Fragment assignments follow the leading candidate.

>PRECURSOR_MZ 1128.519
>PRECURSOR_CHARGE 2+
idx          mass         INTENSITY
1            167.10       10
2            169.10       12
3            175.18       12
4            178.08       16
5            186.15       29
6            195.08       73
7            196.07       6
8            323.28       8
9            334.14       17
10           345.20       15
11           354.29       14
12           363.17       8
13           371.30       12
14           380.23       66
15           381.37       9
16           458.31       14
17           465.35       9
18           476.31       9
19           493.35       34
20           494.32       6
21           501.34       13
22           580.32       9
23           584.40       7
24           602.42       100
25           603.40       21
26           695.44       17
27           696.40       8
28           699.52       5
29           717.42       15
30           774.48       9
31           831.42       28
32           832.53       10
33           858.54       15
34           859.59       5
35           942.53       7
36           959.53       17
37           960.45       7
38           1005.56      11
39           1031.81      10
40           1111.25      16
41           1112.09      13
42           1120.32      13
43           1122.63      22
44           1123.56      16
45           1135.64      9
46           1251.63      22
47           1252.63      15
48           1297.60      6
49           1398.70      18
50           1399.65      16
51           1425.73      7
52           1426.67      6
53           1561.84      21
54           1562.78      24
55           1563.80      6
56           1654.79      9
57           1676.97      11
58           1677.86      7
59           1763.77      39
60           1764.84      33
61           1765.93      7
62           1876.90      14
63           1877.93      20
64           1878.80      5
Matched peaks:
m/z 602.42: y6
m/z 195.08: b2
m/z 831.42: a7
m/z 603.40: y6 M+1
m/z 1398.70: a11
m/z 458.31: y4
m/z 354.29: y3-NH3
m/z 1120.32: prec-NH3++
m/z 175.18: y1
m/z 371.30: y3
m/z 1031.81: y18++
m/z 167.10: a2
m/z 1654.79: b14
m/z 476.31: b4-H2O
m/z 1135.64: b9
m/z 363.17: b3-H2O
m/z 584.40: y6-H2O
Proposed peptides:
1. GHK[+58.0055]ISDYFEYQGGNGSSPVR | moderate
Observed mass: 2255.023 Da

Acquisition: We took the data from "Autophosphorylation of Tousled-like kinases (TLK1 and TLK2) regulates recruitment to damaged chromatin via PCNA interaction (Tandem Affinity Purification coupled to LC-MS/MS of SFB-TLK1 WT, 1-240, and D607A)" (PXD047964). Species: Homo sapiens. The sample: strain: HEK293T; material: cells; treatment: tandem affinity purification with SFB-TLK1 bait; extract: streptavidin and S-protein affinity purified complexes. Protein digestion was performed with trypsin. Note that the instrument was Orbitrap Fusion Lumos. Fragment tolerance: 0.5 m/z.